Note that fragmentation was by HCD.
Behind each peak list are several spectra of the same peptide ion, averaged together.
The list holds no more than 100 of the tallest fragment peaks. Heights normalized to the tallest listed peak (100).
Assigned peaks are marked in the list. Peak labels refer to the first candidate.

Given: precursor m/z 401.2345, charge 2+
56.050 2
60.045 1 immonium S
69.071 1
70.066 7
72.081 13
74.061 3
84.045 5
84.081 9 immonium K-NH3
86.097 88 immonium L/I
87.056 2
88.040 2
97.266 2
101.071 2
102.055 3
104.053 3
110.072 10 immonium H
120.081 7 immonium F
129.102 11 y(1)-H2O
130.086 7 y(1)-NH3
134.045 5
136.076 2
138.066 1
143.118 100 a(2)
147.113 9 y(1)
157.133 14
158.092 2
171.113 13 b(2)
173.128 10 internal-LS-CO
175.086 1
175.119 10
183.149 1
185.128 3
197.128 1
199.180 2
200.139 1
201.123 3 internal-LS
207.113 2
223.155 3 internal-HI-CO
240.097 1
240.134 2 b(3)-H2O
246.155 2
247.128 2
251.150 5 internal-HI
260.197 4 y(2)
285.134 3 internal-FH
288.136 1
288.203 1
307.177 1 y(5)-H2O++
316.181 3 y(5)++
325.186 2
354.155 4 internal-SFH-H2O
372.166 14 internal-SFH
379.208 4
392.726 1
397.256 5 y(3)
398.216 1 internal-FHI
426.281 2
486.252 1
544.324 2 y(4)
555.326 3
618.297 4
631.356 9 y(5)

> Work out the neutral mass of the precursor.
A neutral mass of 800.454 Da follows from (m/z − 1.00728) × 2.

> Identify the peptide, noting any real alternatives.
GLSFHIK (confidence 99%)

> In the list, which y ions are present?
y1, y2, y3, y4 and y5.

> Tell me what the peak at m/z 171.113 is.
m/z 171.113 is due to b(2), that is, the first 2 residues (GL), charge 1+.

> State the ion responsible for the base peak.
m/z 143.118 is a(2): the first 2 residues (GL), charge 1+, minus CO.